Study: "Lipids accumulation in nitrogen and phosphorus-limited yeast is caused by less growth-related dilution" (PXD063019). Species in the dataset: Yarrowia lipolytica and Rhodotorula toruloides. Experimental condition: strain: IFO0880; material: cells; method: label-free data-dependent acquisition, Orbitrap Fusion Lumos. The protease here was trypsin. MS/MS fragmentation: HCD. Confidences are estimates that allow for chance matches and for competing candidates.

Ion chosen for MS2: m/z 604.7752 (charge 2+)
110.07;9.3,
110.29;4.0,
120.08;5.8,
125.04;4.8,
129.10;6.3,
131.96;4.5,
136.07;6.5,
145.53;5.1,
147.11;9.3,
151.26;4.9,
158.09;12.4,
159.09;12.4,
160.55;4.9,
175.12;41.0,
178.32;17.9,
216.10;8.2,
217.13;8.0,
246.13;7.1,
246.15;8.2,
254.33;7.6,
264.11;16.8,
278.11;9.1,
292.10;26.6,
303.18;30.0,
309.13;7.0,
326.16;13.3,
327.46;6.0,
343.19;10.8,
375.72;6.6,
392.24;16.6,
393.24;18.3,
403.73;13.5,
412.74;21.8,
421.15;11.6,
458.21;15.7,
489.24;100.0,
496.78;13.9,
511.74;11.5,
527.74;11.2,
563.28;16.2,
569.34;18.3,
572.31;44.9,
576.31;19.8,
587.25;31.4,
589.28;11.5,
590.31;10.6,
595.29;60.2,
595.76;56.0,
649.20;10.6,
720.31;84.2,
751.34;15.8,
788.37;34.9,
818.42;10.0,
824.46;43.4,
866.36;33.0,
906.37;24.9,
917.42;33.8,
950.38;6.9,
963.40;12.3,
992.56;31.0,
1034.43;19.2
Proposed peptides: {"WRDFDGEGAR": "almost certain, 99%"}
PTMs: none
Elemental formula: C52H73N17O17
Calculated monoisotopic mass: 1207.5370 Da
Error: -1.0 ppm
Matched intensity: 43%
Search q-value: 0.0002
Neutral mass: 1207.536 Da
Order not shown by the fragments: F4-D5, G6-E7
Identified fragments: y1 (175.12), y2 (246.15), y3 (303.18), y5 (489.24), y7 (751.34), y8 (866.36), y9²⁺ (511.74), b2 (343.19), b3 (458.21), b5 (720.31), b7 (906.37), b8 (963.40), b9 (1034.43), y1-NH3 (158.09), b2-NH3 (326.16), prec-H2O²⁺ (595.76), Imm-F (120.08), Imm-W (159.09)